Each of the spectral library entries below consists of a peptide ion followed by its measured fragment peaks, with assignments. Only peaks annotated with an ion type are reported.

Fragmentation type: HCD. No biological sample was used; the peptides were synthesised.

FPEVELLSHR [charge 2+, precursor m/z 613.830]
540.296=100 "y9++"
754.420=46 "y6"
982.531=46 "y8"
853.489=41 "y7"
227.103=26 "internal PE"
625.378=26 "y5"
399.210=20 "y3"
512.294=20 "y4"
217.134=20 "a2"
245.128=17 "b2"
374.171=17 "b3"
120.081=17 "Imm-F"
175.119=14 "y1"
326.171=12 "internal PEV"
1079.585=12 "y9"
199.108=10 "internal PE-CO"
215.139=8 "internal EL-CO"
455.214=7 "internal PEVE"
491.769=6 "y8++"
445.244=6 "a4"
473.240=5 "b4"
964.515=5 "y8-H2O"
312.178=5 "y2"
201.123=5 "internal LS"
531.292=5 "y9-H2O++"
568.298=5 "internal PEVEL"
482.762=4 "y8-H2O++"
173.129=4 "internal LS-CO"
604.823=4 "precursor-H2O++"
427.250=3 "y7++"
243.135=3 "internal EL"
736.407=3 "y6-H2O"
229.118=3 "internal EV"
602.277=2 "b5"
346.176=2 "a3"
183.113=2 "internal LS-H2O"
356.159=2 "b3-H2O"
715.368=2 "b6"
102.055=2 "Imm-E"
P(correct): 99%

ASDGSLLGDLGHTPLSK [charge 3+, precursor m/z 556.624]
110.071=100 "Imm-H"
312.191=71 "internal TPL"
755.399=68 "y15++"
569.318=63 "y11++"
1024.546=62 "y10"
131.081=51 "a2"
159.076=47 "b2"
444.283=46 "y4"
669.377=38 "y13++"
512.776=35 "y10++"
697.887=29 "y14++"
852.489=28 "y8"
739.415=27 "y7"
688.879=26 "y14-H2O++"
147.113=25 "y1"
545.323=21 "y5"
625.862=18 "y12++"
798.915=17 "y16++"
P(correct): 99%

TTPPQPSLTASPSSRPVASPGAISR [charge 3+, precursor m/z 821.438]
969.525=100 "y20++"
754.071=37 "y23+++"
1082.077=22 "y22++"
954.526=21 "y10"
226.119=18 "internal PQ"
323.171=18 "internal PPQ"
175.118=15 "y1"
770.413=14 "y16++"
691.885=13 "y14++ 13C"
960.525=11 "y20-H2O++"
1131.112=11 "y23++ 13C"
921.001=11 "y19++"
691.384=11 "y14++"
1033.551=10 "y21++"
1364.719=9 "y14-NH3"
734.901=8 "y15++"
198.123=7 "internal PQ-CO"
101.071=7 "Imm-Q"
1130.605=6 "y23++"
1025.046=6 "y21-NH3++"
195.112=5 "internal PP"
600.340=5 "y6"
687.381=4 "y7"
1180.650=4 "y12-NH3"
185.091=4 "b2-H2O"
1451.742=4 "y15-NH3"
761.403=4 "y16-H2O++"
P(correct): 99%

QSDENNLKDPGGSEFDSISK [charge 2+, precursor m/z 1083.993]
1123.525=100 "y11"
234.145=97 "y2"
1027.440=56 "b9-NH3"
129.102=50 "y1-H2O"
434.260=49 "y4"
671.225=48 "b6-NH3"
1026.453=39 "b9-H2O"
784.312=34 "b7-NH3"
575.250=25 "internal PGGSEF"
147.113=24 "y1"
556.202=22 "b5-H2O"
313.114=22 "b3-H2O"
696.349=22 "y6"
428.178=20 "internal PGGSE"
216.133=20 "y2-H2O"
1105.515=20 "y11-H2O"
549.287=19 "y5"
442.158=19 "b4-H2O"
314.099=19 "b3-NH3"
120.080=19 "Imm-F"
347.229=18 "y3"
245.076=17 "internal DE"
1238.558=17 "y12"
670.246=16 "b6-H2O"
130.086=16 "y1-NH3"
443.145=16 "b4-NH3"
783.320=15 "b7-H2O"
331.124=15 "b3"
229.093=13 "internal NN"
244.093=12 "internal EN"
358.134=12 "internal ENN"
912.427=12 "y8"
198.087=11 "b2-H2O"
299.134=10 "internal PGGS"
217.082=10 "internal SE"
479.177=10 "internal SEFD"
340.123=9 "internal ENN-H2O"
911.428=9 "b8-H2O"
102.054=9 "Imm-E"
P(correct): 99%